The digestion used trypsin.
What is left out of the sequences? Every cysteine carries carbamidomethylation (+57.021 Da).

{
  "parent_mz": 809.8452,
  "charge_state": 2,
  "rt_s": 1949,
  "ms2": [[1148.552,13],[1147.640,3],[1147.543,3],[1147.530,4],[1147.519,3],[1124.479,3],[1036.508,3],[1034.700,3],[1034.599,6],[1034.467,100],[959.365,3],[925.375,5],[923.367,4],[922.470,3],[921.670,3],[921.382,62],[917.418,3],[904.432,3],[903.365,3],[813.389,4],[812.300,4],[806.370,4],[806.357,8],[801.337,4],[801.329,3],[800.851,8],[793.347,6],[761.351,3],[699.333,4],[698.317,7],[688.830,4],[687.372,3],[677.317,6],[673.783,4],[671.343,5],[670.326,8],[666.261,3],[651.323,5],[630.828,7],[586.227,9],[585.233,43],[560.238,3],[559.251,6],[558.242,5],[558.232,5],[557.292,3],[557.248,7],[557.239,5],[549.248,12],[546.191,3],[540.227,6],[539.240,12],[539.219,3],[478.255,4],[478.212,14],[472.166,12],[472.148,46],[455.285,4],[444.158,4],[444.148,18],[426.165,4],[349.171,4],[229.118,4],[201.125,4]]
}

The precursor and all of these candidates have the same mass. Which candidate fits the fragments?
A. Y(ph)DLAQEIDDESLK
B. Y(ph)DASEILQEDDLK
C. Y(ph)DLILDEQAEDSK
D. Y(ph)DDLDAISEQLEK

Option: C; peptide: Y(ph)DLILDEQAEDSK.

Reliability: almost certain, 99%
Peak labels: y(9) at 1034.467 | y(8) at 921.382 | b(3) at 472.148 | b(4) at 585.233 | y(4) at 478.212 | y(5) at 549.248 | y(7) at 806.357 | a(5) at 670.326 | p-18^2+ at 800.851 | b(5) at 698.317 | y(11)^2+ at 630.828 | y(6) at 677.317 | a(4) at 557.239 | DL-28 internal at 201.125 | a(3) at 444.158 | DLIL internal at 455.285 | y(3) at 349.171 | DL internal at 229.118 | p-17^2+ at 801.337 | y(8)-18 at 903.365 | y(10) at 1147.543